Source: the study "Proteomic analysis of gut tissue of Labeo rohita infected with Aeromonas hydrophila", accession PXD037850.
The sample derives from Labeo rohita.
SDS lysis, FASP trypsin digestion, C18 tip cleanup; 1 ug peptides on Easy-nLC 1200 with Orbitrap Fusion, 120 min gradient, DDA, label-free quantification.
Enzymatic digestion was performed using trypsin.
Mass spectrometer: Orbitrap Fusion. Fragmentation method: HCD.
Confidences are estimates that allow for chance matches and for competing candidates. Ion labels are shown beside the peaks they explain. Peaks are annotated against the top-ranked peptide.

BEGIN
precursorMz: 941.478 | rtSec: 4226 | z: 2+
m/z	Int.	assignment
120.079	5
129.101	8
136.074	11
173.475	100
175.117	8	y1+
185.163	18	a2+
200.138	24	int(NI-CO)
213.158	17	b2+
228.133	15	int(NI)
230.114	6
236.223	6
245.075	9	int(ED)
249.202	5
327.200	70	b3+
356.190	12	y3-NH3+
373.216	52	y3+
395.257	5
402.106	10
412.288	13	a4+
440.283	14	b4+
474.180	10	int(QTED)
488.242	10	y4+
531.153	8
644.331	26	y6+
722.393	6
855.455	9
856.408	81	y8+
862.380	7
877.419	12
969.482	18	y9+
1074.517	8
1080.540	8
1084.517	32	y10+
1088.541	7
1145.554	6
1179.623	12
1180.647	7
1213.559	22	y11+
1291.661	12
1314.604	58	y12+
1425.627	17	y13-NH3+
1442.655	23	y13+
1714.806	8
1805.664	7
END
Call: LVNIQTEDLPDGVDPTR
Reliability: 99%
Not ruled out: n/a
Monoisotopic mass: 1880.9480 Da; Explained intensity: 67%; Backbone bonds with an ion: 12 of 16; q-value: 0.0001; Precursor neutral mass: 1880.941 Da; Residues the ladder does not order: L1-V2, P10-D11, G12-V13, P15-T16